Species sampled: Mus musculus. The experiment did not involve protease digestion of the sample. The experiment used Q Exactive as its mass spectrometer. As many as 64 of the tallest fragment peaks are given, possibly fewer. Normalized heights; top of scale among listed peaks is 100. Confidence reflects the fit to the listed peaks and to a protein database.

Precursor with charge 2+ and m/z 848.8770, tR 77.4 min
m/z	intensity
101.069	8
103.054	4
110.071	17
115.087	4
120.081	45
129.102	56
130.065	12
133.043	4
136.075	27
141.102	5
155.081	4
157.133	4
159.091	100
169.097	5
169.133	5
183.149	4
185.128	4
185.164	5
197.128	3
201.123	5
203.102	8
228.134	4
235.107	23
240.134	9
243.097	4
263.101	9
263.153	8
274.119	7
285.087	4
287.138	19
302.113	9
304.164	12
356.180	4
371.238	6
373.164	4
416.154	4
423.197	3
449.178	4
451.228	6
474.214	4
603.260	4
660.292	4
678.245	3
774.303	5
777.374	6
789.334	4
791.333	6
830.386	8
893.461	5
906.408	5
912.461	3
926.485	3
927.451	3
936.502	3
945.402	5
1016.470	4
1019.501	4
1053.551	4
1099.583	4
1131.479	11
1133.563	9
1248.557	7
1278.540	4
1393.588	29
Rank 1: DFWDNLEKETDWV
Match probability: 0.99
PTMs: none | Molecular formula: C78H105N17O26 | Calculated monoisotopic mass: 1695.7417 Da | Precursor mass error: -1.3 ppm | Explained intensity: 48% | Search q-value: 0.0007 | Protein: Apolipoprotein A-I (Apoa1, Q00623) | Location: 93-105 | Neutral mass: 1695.739 Da | Residues whose order the peaks leave open: D1-F2, K8-T10, W12-V13
Peak annotations:
304.164	y2
777.374	y6
906.408	y7
1019.501	y8
1133.563	y9
1248.557	y10
263.101	b2
449.178	b3
678.245	b5
791.333	b6
1278.540	b10
1393.588	b11
774.303	b6-NH3
235.107	a2
228.134	NL internal
274.119	WD-CO internal
302.113	WD internal
416.154	WDN internal
474.214	KETD internal
120.081	immonium F
159.091	immonium W